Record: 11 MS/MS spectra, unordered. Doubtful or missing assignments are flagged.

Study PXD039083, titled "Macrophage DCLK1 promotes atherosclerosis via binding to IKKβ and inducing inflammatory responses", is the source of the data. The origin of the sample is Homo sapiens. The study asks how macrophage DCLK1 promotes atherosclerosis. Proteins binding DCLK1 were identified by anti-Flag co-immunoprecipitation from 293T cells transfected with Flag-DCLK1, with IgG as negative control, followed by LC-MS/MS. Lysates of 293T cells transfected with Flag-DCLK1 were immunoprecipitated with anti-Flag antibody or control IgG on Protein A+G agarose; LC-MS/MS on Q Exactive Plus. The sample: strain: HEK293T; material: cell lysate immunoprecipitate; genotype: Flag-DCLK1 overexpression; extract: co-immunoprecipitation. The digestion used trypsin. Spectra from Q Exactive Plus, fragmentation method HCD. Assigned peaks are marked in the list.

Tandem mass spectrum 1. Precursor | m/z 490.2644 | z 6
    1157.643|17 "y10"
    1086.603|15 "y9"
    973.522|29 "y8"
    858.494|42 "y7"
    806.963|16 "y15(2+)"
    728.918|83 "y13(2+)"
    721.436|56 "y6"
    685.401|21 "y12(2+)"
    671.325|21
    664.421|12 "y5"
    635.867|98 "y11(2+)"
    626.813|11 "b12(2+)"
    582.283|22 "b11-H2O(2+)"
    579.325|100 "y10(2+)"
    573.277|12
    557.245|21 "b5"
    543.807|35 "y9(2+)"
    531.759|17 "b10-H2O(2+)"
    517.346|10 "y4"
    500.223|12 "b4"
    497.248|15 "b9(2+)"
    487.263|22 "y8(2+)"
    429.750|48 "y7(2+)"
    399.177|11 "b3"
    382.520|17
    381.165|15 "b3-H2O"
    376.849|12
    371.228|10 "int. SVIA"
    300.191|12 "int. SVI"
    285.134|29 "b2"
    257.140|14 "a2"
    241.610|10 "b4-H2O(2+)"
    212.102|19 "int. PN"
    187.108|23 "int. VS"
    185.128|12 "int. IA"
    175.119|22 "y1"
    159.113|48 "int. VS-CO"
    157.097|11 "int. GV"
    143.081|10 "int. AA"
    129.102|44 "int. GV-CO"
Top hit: HFNTGPKPNSTAAGVSVIALDHGFTIKR picked at isotope +1 - 99%
Mods: none; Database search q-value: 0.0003; Residues the ladder does not order: H1-F2, P6-N9, S10-A12, G14-V15, T25-K27

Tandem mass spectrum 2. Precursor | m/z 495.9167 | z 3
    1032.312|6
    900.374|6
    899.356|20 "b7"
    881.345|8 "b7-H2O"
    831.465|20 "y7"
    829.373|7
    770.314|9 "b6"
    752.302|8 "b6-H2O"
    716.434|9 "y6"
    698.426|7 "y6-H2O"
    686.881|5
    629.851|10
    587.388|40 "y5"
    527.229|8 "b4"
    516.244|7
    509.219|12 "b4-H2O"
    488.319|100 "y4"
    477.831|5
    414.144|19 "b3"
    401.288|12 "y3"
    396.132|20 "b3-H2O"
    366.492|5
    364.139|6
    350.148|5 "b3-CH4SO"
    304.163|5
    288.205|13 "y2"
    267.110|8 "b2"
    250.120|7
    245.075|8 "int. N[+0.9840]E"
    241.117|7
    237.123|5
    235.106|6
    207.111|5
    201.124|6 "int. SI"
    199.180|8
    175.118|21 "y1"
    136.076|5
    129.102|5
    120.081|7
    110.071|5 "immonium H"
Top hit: EHM[+15.9949]IQN[+0.9840]EVSILR - 95%
Mods: oxidation on M3 and deamidation on N6; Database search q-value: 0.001; Residues the ladder does not order: E1-H2

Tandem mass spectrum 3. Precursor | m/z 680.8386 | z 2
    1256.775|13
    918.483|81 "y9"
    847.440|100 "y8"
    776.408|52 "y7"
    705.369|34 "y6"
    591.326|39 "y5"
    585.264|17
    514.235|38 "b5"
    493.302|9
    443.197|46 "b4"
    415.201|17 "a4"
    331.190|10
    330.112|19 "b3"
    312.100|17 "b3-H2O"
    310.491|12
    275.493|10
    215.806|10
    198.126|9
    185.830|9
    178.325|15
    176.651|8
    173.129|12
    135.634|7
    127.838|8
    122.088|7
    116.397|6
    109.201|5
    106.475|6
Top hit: C[+39.9949]SVLAAANPVYGR - 70% / other - 30%

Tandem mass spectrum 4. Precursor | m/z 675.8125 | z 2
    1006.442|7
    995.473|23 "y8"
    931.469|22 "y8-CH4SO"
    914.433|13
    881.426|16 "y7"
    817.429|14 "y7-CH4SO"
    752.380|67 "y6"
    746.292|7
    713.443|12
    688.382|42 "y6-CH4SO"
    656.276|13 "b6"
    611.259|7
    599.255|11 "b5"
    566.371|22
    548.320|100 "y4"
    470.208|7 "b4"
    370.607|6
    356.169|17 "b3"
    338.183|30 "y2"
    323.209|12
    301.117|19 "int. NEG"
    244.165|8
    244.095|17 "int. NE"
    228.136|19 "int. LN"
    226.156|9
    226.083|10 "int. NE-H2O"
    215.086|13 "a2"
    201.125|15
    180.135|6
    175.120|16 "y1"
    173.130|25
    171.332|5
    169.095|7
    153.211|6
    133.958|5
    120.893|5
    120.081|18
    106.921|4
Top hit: C[+39.9949]VLNEGM[+15.9949]PIYR - 70% / other - 30%

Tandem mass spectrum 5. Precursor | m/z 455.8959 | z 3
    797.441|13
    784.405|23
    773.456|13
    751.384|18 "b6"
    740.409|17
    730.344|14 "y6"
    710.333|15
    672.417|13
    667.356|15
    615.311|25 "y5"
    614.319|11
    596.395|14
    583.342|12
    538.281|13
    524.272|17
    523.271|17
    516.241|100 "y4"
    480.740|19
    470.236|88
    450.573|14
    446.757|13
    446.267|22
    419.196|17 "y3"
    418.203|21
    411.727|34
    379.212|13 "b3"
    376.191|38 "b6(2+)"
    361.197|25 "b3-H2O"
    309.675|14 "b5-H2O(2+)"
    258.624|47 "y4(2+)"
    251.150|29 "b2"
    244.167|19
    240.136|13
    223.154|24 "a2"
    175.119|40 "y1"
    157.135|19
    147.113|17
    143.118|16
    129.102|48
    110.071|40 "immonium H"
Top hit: HIQKEDVPS[+27.9949]ER - 85% / other - 15%
Mods: formylation on S9; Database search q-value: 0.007; Residues the ladder does not order: H1-I2, K4-E5, S9-E10

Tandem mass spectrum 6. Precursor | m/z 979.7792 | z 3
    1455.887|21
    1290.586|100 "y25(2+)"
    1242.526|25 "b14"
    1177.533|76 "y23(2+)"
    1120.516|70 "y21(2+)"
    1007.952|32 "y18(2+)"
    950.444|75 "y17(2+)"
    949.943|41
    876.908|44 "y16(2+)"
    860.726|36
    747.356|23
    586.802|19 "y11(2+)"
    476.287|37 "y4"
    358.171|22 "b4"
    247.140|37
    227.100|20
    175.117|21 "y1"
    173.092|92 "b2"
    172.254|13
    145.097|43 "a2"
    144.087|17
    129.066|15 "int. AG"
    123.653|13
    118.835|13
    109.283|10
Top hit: TAGQPEGGPGADFGQ[+0.9840]SC[+57.0215]FPAEAGRDTLSR - 80% / other - 20%

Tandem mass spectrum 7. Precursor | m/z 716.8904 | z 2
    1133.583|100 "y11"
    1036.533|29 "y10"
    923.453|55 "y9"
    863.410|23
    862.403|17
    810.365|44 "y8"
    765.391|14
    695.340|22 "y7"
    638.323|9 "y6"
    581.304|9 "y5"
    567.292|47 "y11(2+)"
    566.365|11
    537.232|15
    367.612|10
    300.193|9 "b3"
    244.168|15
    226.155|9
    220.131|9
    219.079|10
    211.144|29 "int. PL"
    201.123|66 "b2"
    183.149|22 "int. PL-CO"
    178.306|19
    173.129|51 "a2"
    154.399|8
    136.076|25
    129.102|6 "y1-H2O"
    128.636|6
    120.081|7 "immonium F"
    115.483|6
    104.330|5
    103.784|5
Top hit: SIVPLIDGGTEGFK - 99%
Mods: none; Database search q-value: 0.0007; Peptide ends: one end was not made by the enzyme; Residues the ladder does not order: S1-I2, T10-K14

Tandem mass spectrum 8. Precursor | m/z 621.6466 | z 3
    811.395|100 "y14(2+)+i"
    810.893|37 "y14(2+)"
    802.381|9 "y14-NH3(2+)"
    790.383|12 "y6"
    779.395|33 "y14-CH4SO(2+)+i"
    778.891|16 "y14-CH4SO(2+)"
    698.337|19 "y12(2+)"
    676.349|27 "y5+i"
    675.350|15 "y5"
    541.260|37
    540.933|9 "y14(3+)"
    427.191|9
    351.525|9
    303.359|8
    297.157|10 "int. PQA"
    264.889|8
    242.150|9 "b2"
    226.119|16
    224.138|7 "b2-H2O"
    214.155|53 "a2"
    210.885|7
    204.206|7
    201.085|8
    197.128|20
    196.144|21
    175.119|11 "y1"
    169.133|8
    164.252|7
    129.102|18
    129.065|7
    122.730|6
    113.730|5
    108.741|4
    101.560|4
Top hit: QIPQATASM[+15.9949]KDGKWER picked at isotope +1 - 90%
Mods: oxidation on M9; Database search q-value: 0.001; Residues the ladder does not order: Q1-I2, P3-Q4, A5-K10, G12-E15

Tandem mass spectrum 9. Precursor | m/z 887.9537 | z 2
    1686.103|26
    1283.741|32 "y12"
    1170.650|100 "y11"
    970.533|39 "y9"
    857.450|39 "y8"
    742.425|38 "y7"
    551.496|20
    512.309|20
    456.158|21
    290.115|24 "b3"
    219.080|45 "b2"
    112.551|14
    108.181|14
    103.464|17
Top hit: M[+15.9949]AASDISLLDAQSAPLR - 90%
Mods: oxidation on M1; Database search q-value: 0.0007; Peptide ends: one end was not made by the enzyme; Residues the ladder does not order: M1-A2, S4-D5, S7-L8, A11-R17

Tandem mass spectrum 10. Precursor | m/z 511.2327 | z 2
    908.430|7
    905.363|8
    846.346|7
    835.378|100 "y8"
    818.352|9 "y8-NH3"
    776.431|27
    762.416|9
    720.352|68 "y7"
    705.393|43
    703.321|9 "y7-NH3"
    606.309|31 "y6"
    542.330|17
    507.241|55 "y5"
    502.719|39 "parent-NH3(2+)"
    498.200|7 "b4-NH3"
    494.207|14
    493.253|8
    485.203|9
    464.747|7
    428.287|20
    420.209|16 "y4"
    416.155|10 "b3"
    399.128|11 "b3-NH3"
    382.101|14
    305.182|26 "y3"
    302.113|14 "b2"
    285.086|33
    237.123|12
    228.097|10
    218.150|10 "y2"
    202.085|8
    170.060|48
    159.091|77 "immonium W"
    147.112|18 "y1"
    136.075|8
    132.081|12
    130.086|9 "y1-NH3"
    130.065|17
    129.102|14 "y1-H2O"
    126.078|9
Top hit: WDNVSDSAK - 99%
Mods: none; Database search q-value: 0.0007; Peptide ends: one end was not made by the enzyme; Residues the ladder does not order: none

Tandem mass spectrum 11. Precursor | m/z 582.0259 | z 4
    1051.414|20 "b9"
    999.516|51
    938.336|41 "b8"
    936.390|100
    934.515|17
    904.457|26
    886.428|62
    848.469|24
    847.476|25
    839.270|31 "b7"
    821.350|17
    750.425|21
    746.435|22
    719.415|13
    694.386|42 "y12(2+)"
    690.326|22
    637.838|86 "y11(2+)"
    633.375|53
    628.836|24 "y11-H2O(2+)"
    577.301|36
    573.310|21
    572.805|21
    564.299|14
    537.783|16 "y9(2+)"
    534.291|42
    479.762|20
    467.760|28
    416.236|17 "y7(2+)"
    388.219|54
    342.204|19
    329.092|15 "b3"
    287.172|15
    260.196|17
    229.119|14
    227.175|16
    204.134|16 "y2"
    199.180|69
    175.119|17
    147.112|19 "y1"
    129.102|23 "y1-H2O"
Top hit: C[+39.9949]GQEEHDVLLSNEEDRKVGK - 40% / other - 60%